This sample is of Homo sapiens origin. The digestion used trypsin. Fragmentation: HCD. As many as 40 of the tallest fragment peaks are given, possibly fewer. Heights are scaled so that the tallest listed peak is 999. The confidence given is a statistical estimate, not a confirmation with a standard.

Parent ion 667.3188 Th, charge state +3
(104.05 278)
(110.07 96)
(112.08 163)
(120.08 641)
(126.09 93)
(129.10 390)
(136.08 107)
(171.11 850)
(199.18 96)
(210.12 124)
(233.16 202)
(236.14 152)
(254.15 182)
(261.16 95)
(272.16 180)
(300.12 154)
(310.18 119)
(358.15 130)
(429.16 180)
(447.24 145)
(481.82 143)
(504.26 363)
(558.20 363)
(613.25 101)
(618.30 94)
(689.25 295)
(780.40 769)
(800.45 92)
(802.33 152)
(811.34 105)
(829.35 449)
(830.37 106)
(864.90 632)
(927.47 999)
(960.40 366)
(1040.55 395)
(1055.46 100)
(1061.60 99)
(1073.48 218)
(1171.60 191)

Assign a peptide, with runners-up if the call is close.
{"(ac)-TKPSDEEMLFIYGHYK": 0.99}

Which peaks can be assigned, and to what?
310.18 = y2 | 447.24 = y3 | 504.26 = y4 | 780.40 = y6 | 927.47 = y7 | 1040.55 = y8 | 1171.60 = y9 | 864.90 = y14²⁺ | 272.16 = b2 | 829.35 = b7 | 960.40 = b8 | 1073.48 = b9 | 129.10 = y1-H2O | 254.15 = b2-H2O | 811.34 = b7-H2O | 1055.46 = b9-H2O | 233.16 = int. LF-CO | 261.16 = int. LF | 300.12 = int. PSD | 358.15 = int. YGH | 429.16 = int. PSDE | 558.20 = int. PSDEE | 689.25 = int. PSDEEM | 104.05 = M immonium | 110.07 = H immonium | 120.08 = F immonium | 136.08 = Y immonium